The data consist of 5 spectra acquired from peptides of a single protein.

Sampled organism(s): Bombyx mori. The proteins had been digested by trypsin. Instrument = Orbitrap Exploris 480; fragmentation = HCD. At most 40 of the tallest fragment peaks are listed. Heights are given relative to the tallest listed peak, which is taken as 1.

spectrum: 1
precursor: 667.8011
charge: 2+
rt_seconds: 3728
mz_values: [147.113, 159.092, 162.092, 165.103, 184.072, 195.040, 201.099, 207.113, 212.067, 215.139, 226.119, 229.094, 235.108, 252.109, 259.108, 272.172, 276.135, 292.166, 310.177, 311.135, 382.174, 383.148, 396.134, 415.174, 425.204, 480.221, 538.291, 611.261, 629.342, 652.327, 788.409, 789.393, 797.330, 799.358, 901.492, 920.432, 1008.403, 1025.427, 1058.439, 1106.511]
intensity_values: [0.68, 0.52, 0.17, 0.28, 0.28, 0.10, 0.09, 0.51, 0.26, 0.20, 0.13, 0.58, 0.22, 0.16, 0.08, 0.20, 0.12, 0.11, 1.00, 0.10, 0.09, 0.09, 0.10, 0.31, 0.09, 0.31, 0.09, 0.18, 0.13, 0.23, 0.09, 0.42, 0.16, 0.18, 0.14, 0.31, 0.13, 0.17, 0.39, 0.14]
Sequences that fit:
1) NNWMHNLDYK - 99%
Labelled peaks: y(2) = 310.177, y(1) = 147.113, b(2) = 229.094, immonium W = 159.092, y(6) = 789.393, y(7) = 920.432, internal-HNLD = 480.221, b(3) = 415.174, b(2)-NH3 = 212.067, y(5) = 652.327, b(8) = 1025.427, internal-HN = 252.109, y(8) = 1106.511, b(8)-NH3 = 1008.403, y(2)-H2O = 292.166, a(2) = 201.099, y(3) = 425.204, y(4) = 538.291, internal-MHN = 383.148

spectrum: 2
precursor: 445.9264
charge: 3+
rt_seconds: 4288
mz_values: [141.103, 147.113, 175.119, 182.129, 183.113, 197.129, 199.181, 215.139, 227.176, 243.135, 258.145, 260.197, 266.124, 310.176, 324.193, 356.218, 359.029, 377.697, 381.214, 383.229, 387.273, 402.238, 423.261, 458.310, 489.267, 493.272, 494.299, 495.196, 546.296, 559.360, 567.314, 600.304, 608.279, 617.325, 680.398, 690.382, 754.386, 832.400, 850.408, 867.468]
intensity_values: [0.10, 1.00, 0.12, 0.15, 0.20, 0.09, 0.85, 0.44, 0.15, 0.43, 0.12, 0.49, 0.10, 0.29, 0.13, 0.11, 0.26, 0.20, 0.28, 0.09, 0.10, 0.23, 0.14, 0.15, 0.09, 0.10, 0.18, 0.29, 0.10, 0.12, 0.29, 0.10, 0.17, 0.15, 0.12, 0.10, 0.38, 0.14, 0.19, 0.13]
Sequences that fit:
1) LIELIHQNDLK - 99%
Labelled peaks: y(1) = 147.113, a(2) = 199.181, y(2) = 260.197, internal-IE-CO = 215.139, internal-IE = 243.135, y(6) = 754.386, internal-HQND = 495.196, y(6)++ = 377.697, y(5) = 617.325, b(2) = 227.176, y(7) = 867.468, b(3) = 356.218, y(5)-NH3 = 600.304, y(9)-H2O++ = 546.296, internal-HQ = 266.124, y(4) = 489.267

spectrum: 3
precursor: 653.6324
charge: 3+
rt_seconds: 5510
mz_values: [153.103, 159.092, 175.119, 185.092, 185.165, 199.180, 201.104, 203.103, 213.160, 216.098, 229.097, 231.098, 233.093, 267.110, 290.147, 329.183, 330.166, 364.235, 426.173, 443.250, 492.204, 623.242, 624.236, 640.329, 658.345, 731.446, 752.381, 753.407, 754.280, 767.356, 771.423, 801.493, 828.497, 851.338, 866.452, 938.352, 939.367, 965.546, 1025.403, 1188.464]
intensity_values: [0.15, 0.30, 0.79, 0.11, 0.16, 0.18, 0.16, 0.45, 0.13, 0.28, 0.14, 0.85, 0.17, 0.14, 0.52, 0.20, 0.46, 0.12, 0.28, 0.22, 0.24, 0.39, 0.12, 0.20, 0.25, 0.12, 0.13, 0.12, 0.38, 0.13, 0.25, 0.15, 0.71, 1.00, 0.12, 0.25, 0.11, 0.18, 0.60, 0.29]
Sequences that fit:
1) TEVLSQIYSSPMMSDDR - 99%
Labelled peaks: y(7) = 851.338, b(2) = 231.098, y(1) = 175.119, y(9) = 1025.403, y(2) = 290.147, b(3) = 330.166, a(2) = 203.103, y(5) = 623.242, y(6) = 754.280, y(10) = 1188.464, internal-SQ = 216.098, y(7)++ = 426.173, b(6) = 658.345, b(7) = 771.423, y(4) = 492.204, b(4) = 443.250, internal-LSQ = 329.183, b(6)-H2O = 640.329, internal-VL-CO = 185.165, internal-VL = 213.160, b(7)-H2O = 753.407, internal-SP = 185.092

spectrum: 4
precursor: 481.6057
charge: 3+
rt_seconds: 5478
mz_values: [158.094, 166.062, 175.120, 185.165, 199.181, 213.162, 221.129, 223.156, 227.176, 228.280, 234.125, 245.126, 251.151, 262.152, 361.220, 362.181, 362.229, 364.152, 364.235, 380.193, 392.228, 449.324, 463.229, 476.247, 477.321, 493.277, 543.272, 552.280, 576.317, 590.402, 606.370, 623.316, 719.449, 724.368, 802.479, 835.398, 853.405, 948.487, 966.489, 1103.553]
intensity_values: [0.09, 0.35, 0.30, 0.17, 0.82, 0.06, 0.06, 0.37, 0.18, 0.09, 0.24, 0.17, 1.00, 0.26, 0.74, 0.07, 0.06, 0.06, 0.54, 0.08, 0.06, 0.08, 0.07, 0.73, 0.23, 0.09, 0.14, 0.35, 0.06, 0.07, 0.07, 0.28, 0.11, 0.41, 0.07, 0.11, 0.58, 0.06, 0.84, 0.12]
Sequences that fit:
1) IIIHLETFDVSR - 99%
Labelled peaks: internal-IH = 251.151, y(8) = 966.489, a(2) = 199.181, y(3) = 361.220, y(4) = 476.247, y(7) = 853.405, internal-IIH = 364.235, y(6) = 724.368, internal-IH-CO = 223.156, y(9)++ = 552.280, y(1) = 175.120, y(5) = 623.316, y(2) = 262.152, b(4) = 477.321, b(2) = 227.176, y(2)-NH3 = 245.126, y(9)-H2O++ = 543.272, y(9) = 1103.553, y(7)-H2O = 835.398, b(6) = 719.449, internal-IHLE = 493.277, y(1)-NH3 = 158.094, internal-HLE = 380.193, a(4) = 449.324, b(7)-H2O = 802.479, b(5) = 590.402, internal-HLE-H2O = 362.181, internal-TFD = 364.152, y(8)-H2O = 948.487

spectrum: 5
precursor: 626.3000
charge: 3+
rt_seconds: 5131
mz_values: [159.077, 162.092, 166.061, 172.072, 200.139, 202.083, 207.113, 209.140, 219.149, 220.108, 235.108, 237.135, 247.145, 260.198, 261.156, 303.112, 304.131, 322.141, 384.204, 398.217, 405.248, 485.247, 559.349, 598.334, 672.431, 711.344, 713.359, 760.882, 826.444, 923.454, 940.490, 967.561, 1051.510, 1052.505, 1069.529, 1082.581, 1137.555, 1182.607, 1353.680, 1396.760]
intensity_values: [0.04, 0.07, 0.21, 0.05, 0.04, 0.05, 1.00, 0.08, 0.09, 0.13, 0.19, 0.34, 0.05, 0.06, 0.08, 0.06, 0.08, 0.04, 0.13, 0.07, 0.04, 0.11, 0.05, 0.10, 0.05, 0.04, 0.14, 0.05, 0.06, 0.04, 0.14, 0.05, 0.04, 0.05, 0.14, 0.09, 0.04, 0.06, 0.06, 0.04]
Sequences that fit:
1) SFSAMGNLENLDLSHNK - 99%
Labelled peaks: a(2) = 207.113, b(2) = 235.108, y(6) = 713.359, y(9) = 1069.529, y(8) = 940.490, y(4) = 485.247, y(5) = 598.334, y(2) = 261.156, b(3)-H2O = 304.131, y(3) = 398.217, internal-MGN = 303.112, y(10) = 1182.607, y(7) = 826.444, y(12) = 1353.680, y(9)-NH3 = 1052.505, internal-GN = 172.072, y(8)-NH3 = 923.454, b(3) = 322.141, internal-SA = 159.077, y(9)-H2O = 1051.510

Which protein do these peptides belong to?
Uncharacterized protein (A0A8R1WG48).

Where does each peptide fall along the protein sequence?
IIIHLETFDVSR (265-276), SFSAMGNLENLDLSHNK (399-415), LIELIHQNDLK (493-503), NNWMHNLDYK (605-614), TEVLSQIYSSPMMSDDR (674-690).

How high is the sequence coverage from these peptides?
9% of the protein: 67 of 726 residues.